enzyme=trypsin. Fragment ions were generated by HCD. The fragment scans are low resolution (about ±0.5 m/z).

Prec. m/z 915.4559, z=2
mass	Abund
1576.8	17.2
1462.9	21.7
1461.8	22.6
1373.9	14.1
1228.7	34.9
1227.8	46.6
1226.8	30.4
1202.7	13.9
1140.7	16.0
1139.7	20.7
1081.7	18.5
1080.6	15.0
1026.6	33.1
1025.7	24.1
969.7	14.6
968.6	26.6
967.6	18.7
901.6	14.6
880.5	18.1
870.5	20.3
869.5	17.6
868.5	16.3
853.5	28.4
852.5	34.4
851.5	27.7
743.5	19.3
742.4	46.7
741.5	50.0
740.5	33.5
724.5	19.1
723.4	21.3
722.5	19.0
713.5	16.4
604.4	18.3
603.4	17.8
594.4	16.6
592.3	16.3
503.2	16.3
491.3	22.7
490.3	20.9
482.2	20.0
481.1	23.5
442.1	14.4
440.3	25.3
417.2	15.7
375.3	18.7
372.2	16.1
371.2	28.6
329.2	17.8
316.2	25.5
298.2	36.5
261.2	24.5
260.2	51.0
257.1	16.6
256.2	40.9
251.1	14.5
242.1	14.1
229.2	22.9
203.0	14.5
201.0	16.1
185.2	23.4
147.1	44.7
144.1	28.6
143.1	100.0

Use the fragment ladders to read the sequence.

Given a precursor m/z of 915.4559 and a charge of 2+, the neutral mass equals 1828.897 Da.

y ions: C-terminus first, starting mass water plus a proton (19.018):
y1 147.1: +128.1 = K/Q
y2 260.2: +113.1 = L/I
y3 375.3: +115.1 = D
y4 490.3: +115.0 = D
y5 603.4: +113.1 = L/I
y6 740.5: +137.1 = H
y7 868.5: +128.0 = K/Q
y8 967.6: +99.1 = V
y10 1139.7: +172.1 = a gap (could be A + T, or D + G, in either order)
y11 1226.8: +87.1 = S
y12 1373.9: +147.1 = F
Gap from the last y ion to MH+: 456.0 = a gap, left open

b ions read from the N-terminal end; the starting point is a proton (1.007):
b ion 143.1: +142.1 = possibly A + A
b ion 256.2: +113.1 = L/I
b ion 604.4: +348.2 = a gap, left open
b ion 1227.8: +623.4 = a gap, left open

Across the two ladders, b 256.2 to the complement of y 1373.9: 200.8 = a gap (could be N + S, in either order)

Result: [142.1]L[200.8]FS[172.1]V(K/Q)HLDDL(K/Q), incomplete where a mass is shown. L = Leu or Ile.

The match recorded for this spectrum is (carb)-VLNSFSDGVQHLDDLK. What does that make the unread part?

142.1 Da is (carb)-V, whose residues add up to 142.074.
200.8 Da is NS, whose residues add up to 201.075.
172.1 Da is DG, whose residues add up to 172.048.
Peptide mass: 1828.896 Da (calculated).

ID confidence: fairly confident
Identified fragments:
- 143.1: b1
- 147.1: y1
- 242.1: y2-H2O
- 256.2: b2
- 260.2: y2
- 375.3: y3
- 440.3: b4-NH3
- 490.3: y4
- 603.4: y5
- 604.4: b5
- 723.4: y6-NH3
- 740.5: y6
- 851.5: y7-NH3
- 868.5: y7
- 967.6: y8
- 1139.7: y10
- 1140.7: y10 M+1
- 1226.8: y11
- 1227.8: b11
- 1228.7: b11 M+1
- 1373.9: y12